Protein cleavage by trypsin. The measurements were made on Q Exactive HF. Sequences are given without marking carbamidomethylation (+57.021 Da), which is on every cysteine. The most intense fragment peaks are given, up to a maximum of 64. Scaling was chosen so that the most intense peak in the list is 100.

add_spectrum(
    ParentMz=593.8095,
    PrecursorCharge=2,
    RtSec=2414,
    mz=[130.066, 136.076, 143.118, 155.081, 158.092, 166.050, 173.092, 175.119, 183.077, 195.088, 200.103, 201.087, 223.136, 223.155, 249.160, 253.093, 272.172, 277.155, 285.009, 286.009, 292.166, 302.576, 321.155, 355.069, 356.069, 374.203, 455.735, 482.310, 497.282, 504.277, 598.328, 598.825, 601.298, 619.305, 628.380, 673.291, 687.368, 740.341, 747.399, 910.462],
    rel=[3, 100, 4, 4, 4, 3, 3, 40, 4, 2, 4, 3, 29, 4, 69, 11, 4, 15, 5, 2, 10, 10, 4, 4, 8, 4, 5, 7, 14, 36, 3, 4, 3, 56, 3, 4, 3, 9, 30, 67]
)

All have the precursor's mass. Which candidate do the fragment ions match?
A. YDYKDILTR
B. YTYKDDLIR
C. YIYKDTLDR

Answer: C (YIYKDTLDR). Series b and y, matched ions: 1 for A, 1 for B and 8 for C.

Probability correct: 0.99
Peak annotations: 136.076 = Imm-Y; 158.092 = y1-NH3; 175.119 = y1; 249.160 = a2; 277.155 = b2; 292.166 = internal-YK; 374.203 = y6 2+; 455.735 = y7 2+; 504.277 = y4; 601.298 = y5-H2O; 619.305 = y5; 747.399 = y6; 910.462 = y7